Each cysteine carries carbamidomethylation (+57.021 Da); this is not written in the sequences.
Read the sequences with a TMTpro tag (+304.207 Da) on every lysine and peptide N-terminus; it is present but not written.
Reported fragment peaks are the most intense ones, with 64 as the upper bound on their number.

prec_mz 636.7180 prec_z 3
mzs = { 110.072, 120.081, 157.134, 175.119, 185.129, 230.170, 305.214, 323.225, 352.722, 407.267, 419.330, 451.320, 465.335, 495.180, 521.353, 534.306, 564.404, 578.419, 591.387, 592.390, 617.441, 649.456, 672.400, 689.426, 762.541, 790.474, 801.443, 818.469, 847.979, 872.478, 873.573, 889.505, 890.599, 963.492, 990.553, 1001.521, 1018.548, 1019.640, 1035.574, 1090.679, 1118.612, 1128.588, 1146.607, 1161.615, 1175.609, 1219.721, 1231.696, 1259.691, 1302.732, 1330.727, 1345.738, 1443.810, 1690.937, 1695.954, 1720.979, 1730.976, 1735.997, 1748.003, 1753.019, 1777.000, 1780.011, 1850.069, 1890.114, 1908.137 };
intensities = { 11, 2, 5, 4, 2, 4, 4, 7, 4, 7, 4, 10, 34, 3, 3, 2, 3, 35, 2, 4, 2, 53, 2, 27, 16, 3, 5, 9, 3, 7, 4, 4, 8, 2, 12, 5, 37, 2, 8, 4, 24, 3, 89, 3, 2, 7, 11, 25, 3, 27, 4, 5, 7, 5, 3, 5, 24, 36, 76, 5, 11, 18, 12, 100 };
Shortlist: unidentified
Measured neutral mass: 1907.132 Da

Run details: Taxon: Python bivittatus. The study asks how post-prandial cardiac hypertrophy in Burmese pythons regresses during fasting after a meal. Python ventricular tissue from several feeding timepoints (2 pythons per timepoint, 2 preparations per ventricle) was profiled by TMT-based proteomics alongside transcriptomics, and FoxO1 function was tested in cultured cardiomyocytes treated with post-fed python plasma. Sample details: material: heart ventricle tissue; mixed: pooled feeding timepoints (TMT multiplex). Digest: trypsin. Recorded on Q Exactive HF-X. These are deconvoluted peaks, so an ion of higher charge, the precursor included, can appear at its 1+ m/z.